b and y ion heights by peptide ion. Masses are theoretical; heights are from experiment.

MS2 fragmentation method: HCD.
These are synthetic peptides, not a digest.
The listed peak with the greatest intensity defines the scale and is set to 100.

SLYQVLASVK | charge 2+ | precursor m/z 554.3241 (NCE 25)
907.525, 100 y8; 744.461, 49 y7; 704.398, 4 b6; 616.403, 60 y6; 591.314, 10 b5
517.334, 37 y5; 510.808, 3 y9^2; 492.245, 8 b4; 454.266, 80 y8^2; 404.250, 22 y4
372.734, 3 y7^2; 364.187, 16 b3; 333.213, 17 y3; 246.181, 8 y2; 201.123, 56 b2
147.113, 11 y1

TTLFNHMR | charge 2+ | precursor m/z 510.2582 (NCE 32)
918.461, 8 y7; 817.414, 81 y6; 704.330, 100 y5; 557.261, 47 y4; 459.734, 18 y7^2
443.218, 18 y3; 409.211, 45 y6^2; 352.668, 17 y5^2; 316.187, 3 b3; 306.159, 12 y2
279.134, 4 y4^2; 203.103, 32 b2; 175.119, 4 y1

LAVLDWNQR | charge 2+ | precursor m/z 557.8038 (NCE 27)
1001.516, 13 y8; 930.479, 45 y7; 831.411, 89 y6; 718.327, 100 y5; 603.300, 39 y4
512.308, 4 b5; 501.262, 3 y8^2; 465.743, 21 y7^2; 417.220, 15 y3; 416.209, 10 y6^2
397.281, 6 b4; 303.178, 4 y2; 284.197, 64 b3; 185.128, 94 b2; 175.119, 4 y1

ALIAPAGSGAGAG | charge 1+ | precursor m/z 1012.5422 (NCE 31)
937.510, 2 b12; 866.473, 4 b11; 809.452, 4 b10; 738.414, 3 b9; 715.337, 23 y10
681.393, 4 b8; 644.300, 100 y9; 594.361, 2 b7; 547.247, 2 y8; 537.340, 2 b6
476.210, 10 y7; 466.302, 3 b5; 419.188, 3 y6; 369.250, 13 b4; 332.156, 2 y5
298.213, 28 b3; 185.128, 10 b2

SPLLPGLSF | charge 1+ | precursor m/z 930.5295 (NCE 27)
765.451, 3 b8; 678.419, 9 b7; 633.361, 10 y6; 565.334, 3 b6; 520.277, 100 y5
508.313, 2 b5; 411.260, 17 b4; 298.176, 26 b3; 253.118, 1 y2; 185.092, 1 b2

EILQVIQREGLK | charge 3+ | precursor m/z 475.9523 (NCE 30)
942.573, 22 y8; 843.505, 27 y7; 730.421, 22 y6; 648.904, 3 y11^2; 602.362, 8 y5
592.362, 100 y10^2; 535.819, 81 y9^2; 471.790, 91 y8^2; 446.261, 3 y4; 422.256, 47 y7^2
365.714, 11 y6^2; 317.218, 6 y3; 301.685, 3 y5^2; 260.197, 3 y2; 243.134, 8 b2
147.113, 17 y1

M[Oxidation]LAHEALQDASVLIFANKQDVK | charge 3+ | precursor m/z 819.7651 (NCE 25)
1175.678, 40 y10; 1156.091, 40 b21^2; 1106.557, 100 b20^2; 1099.084, 20 y20^2; 1063.566, 40 y19^2
1062.594, 60 y9; 995.036, 20 y18^2; 949.510, 60 y8; 802.442, 40 y7; 782.387, 20 b7
698.350, 20 b13^2; 592.274, 40 b11^2; 588.343, 20 y10^2; 531.801, 20 y9^2; 513.240, 40 b9^2
246.181, 60 y2; 147.113, 40 y1